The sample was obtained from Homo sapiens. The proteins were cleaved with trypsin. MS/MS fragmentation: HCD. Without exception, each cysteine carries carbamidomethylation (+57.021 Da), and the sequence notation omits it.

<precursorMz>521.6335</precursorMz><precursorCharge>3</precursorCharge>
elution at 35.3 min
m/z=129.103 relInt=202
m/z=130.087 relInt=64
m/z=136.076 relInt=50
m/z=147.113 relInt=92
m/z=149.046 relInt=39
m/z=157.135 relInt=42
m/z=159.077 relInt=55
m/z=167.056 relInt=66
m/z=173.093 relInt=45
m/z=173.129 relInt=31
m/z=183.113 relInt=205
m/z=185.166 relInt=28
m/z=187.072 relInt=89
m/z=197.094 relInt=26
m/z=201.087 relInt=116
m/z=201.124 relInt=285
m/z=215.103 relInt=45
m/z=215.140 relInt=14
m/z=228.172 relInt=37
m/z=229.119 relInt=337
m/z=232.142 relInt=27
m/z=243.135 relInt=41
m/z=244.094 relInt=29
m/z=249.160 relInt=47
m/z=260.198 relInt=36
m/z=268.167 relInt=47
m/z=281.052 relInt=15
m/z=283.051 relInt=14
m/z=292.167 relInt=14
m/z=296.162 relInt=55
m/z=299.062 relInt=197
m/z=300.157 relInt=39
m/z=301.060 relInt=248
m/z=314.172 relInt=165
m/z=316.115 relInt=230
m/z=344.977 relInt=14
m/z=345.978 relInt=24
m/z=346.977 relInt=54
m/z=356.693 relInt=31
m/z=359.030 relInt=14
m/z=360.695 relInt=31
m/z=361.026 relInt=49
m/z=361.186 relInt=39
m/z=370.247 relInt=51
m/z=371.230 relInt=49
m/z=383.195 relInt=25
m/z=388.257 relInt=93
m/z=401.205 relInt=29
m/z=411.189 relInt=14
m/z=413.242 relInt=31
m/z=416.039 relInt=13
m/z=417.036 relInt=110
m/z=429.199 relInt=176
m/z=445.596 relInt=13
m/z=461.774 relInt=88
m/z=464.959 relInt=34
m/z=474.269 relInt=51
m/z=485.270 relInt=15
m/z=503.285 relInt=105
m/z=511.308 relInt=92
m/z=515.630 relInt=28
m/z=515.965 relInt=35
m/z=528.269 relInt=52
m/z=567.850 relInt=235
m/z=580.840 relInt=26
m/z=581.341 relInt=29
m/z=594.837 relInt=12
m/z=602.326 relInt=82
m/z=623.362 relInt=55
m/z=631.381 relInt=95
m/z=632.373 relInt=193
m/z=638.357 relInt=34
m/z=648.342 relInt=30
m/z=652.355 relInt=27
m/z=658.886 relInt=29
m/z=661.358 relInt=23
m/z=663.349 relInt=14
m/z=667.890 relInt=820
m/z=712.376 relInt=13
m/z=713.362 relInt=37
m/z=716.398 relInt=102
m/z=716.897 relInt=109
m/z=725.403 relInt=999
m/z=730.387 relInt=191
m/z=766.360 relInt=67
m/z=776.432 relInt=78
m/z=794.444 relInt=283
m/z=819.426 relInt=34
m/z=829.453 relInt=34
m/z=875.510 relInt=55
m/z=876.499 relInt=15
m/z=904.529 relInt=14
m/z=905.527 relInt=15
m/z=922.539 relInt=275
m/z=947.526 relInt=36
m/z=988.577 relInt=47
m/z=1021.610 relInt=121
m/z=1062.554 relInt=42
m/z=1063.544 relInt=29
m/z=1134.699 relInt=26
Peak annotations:
ion	m/z
y1 +K	147.113
y2 +I	260.198
y3 +Q	388.257
y4 +D	503.285
y5 +K	631.381
y6 +Y	794.444
y7 +K	922.539
y7^2	461.774
y8 +V	1021.610
y8^2	511.308
y9 +L	1134.699
y9^2	567.850
y10^2 +E	632.373
y11^2 +A	667.890
y11^3	445.596
y12^2 +D	725.403
b2 +LD	229.119
b3 +A	300.157
b4 +E	429.199
b11^2	652.355
y1-18	129.103
y1-17	130.087
y3-18	370.247
y3-17	371.230
y4-18	485.270
y6-18	776.432
y7-18	904.529
y10-18^2	623.362
y11-18^2	658.886
y12-18^2	716.398
y12-17^2	716.897
b4-18	411.189
a2	201.124
a4	401.205
parent-18^3	515.630
int DA-28	159.077
int AE-28	173.093
int DA	187.072
int AE	201.087
int EL-28	215.140
int VK	228.172
int EL	243.135
int DQ	244.094
int KY	292.167
int AEL-18	296.162
int AEL	314.172
int DAE	316.115
int AELV	413.242
imm. Y	136.076
parent-18^3+i	515.965
y7-18+i	905.527
Assignment: LDAELVKYKDQIK
Confidence: confident
Mods: none | Molecular formula: C71H119N17O22 | Calculated mass: 1561.8716 Da | Error: +4.5 ppm | Backbone bonds with an ion: 12 of 12 | Residues whose order the peaks leave open: none